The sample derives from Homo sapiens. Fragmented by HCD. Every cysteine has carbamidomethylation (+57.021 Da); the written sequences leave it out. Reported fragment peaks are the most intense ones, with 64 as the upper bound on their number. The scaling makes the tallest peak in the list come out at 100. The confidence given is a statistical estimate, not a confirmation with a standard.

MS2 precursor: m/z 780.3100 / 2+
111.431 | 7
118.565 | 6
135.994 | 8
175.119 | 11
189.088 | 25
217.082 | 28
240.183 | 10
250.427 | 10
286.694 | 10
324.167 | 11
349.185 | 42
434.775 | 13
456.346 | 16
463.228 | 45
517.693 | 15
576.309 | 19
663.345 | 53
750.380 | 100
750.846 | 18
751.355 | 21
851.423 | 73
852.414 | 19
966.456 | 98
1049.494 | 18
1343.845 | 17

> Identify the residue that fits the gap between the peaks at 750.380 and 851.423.
The difference is 101.043, which corresponds to threonine (T), residue mass 101.048.

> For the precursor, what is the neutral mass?
It is 1558.605 Da, since (m/z − 1.00728) × 2 gives that value.

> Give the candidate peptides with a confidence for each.
SEDDM[+15.9949]DTSSLNSSR
Confidence in the match: 0.99

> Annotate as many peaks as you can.
m/z 175.12: y(1)
m/z 189.09: a(2)
m/z 217.08: b(2)
m/z 349.19: y(3)
m/z 463.23: y(4)
m/z 576.31: y(5)
m/z 663.35: y(6)
m/z 750.38: y(7)
m/z 851.42: y(8)
m/z 966.46: y(9)
m/z 1049.49: y(10)-CH4SO

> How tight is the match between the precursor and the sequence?
Theory gives m/z 780.3099; the error is then +0.1 ppm.

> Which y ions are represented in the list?
y1, y3, y4, y5, y6, y7, y8 and y9.

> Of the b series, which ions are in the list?
b2.

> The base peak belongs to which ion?
That peak, m/z 750.380, is y(7): the last 7 residues (SSLNSSR), charge 1+.